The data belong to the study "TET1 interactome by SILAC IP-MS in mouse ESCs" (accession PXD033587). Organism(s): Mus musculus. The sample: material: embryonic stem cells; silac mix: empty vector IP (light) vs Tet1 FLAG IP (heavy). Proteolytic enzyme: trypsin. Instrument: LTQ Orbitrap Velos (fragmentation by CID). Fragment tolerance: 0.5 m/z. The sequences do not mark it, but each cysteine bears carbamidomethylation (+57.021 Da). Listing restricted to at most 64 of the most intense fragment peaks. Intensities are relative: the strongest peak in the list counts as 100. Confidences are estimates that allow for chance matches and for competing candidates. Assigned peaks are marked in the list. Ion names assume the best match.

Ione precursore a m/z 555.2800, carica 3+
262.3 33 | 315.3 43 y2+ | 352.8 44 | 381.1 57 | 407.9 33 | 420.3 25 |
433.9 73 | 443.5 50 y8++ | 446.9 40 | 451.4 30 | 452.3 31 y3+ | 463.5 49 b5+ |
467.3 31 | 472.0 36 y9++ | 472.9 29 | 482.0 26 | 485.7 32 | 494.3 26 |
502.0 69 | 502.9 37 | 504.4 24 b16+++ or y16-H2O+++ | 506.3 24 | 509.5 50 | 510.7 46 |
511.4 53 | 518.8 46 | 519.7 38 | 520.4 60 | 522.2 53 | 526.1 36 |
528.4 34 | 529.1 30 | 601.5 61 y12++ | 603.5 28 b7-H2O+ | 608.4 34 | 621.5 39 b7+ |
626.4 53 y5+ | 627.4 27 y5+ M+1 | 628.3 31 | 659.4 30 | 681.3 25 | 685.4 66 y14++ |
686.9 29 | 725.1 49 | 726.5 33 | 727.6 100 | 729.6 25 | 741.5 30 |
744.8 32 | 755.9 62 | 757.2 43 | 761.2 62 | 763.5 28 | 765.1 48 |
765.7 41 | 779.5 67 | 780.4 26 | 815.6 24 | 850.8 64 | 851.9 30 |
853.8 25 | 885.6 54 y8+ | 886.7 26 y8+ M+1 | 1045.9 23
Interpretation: K(+8.01)GTPASATGASTSSHCK(+8.01)
Posterior probability: 0.99
Calculated mass: 1662.7966 Da
Mass error: +12.9 ppm
Explained intensity: 23%
Bond coverage: 8 of 16
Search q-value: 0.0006
Protein: Treacle protein (Tcof1, O08784)
Residues: 565-581
Species: Mus musculus
Precursor neutral mass: 1662.818 Da